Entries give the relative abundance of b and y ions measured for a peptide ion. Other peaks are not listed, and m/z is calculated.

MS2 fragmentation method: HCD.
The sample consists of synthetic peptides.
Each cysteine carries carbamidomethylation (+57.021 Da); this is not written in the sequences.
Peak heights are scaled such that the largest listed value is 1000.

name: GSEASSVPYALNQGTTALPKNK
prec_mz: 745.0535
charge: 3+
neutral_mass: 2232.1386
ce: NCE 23
masses: [145.061, 147.113, 261.156, 274.103, 345.140, 432.173, 486.303, 519.205, 529.304, 586.325, 599.388, 618.273, 642.867, 670.425, 678.386, 759.917, 771.472, 808.444, 857.978, 872.520, 901.494, 929.541, 945.010, 980.529, 1045.050, 1057.600, 1171.643, 1284.727, 1355.764, 1615.880]
heights: [31, 2, 8, 56, 65, 37, 79, 20, 3, 9, 10, 50, 8, 4, 19, 15, 8, 1000, 125, 4, 177, 15, 303, 166, 21, 5, 13, 6, 6, 7]
label: ["b2", "y1", "y2", "b3", "b4", "b5", "y4", "b6", "y10++", "y11++", "y5", "b7", "y12++", "y6", "y13++", "y14++", "y7", "y15++", "y16++", "y8", "y17++", "y9", "y18++", "y19++", "y20++", "y10", "y11", "y12", "y13", "y15"]

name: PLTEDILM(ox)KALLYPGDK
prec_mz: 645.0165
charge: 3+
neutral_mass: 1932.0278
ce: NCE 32
masses: [147.113, 211.144, 262.140, 312.192, 319.161, 416.214, 502.792, 529.284, 556.261, 564.802, 576.310, 579.277, 621.344, 632.852, 669.345, 689.394, 692.361, 746.908, 759.418, 782.429, 805.445, 811.429, 836.455, 861.953, 876.483, 918.495, 1004.578, 1151.613]
heights: [286, 881, 58, 138, 72, 1000, 66, 61, 128, 174, 105, 374, 64, 76, 190, 130, 251, 115, 68, 353, 341, 168, 52, 740, 248, 336, 132, 58]
label: ["y1", "b2", "y2", "b3", "y3", "y4", "y9++", "b9++", "b5", "b10++", "y10++", "y5", "b11++", "y11++", "b6", "y12++", "y6", "y13++", "b13++", "b7", "y7", "y14++", "b15++", "y15++", "y8", "y16++", "y9", "y10"]

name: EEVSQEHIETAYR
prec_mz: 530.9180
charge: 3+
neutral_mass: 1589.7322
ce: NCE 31
masses: [175.119, 259.092, 338.182, 409.219, 445.230, 509.751, 510.267, 573.781, 617.297, 639.310, 666.831, 752.394, 889.453, 1018.495]
heights: [79, 86, 28, 31, 147, 130, 128, 84, 1000, 118, 350, 108, 84, 46]
label: ["y1", "b2", "y2", "y3", "y7++", "y8++", "y4", "y9++", "y10++", "y5", "y11++", "y6", "y7", "y8"]

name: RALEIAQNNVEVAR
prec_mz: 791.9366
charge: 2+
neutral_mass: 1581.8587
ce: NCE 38
masses: [175.119, 228.146, 246.156, 341.230, 345.224, 448.751, 470.272, 474.267, 505.773, 555.307, 573.336, 583.356, 654.393, 687.378, 782.452, 801.421, 896.495, 929.480, 1000.517, 1010.538, 1109.606, 1113.601, 1238.649, 1242.644, 1337.717, 1355.728, 1408.754, 1426.765]
heights: [1000, 31, 111, 45, 477, 30, 391, 96, 227, 104, 88, 327, 237, 96, 290, 143, 254, 146, 441, 301, 102, 368, 384, 147, 78, 207, 97, 235]
label: ["y1", "b2", "y2", "b3", "y3", "b8++", "b4", "y4", "b9++", "b10++", "y5", "b5", "b6", "y6", "b7", "y7", "b8", "y8", "y9", "b9", "b10", "y10", "b11", "y11", "b12", "y12", "b13", "y13"]

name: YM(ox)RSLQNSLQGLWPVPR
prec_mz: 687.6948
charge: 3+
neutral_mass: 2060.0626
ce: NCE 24
masses: [175.119, 234.650, 272.172, 311.106, 327.690, 371.240, 398.195, 455.216, 467.207, 468.293, 476.772, 498.732, 533.314, 554.239, 555.274, 619.303, 647.814, 654.372, 667.323, 697.881, 704.356, 767.456, 795.382, 797.396, 824.478, 845.922, 875.989, 895.456, 909.425, 952.536, 996.457, 1065.620, 1109.541, 1152.652, 1237.599, 1266.695, 1294.621, 1407.705, 1593.784]
heights: [31, 72, 210, 11, 120, 28, 27, 49, 19, 1000, 71, 206, 8, 17, 123, 173, 239, 624, 56, 7, 170, 96, 69, 163, 519, 29, 8, 28, 49, 371, 81, 44, 133, 13, 17, 16, 30, 65, 12]
label: ["y1", "y4++", "y2", "b2", "y5++", "y3", "b6++", "b7++", "b3", "y4", "y8++", "b8++", "y9++", "b4", "b9++", "b10++", "b11++", "y5", "b5", "y12++", "b12++", "y6", "b6", "b13++", "y7", "b14++", "y15++", "b15++", "b7", "y8", "b8", "y9", "b9", "y10", "b10", "y11", "b11", "b12", "b13"]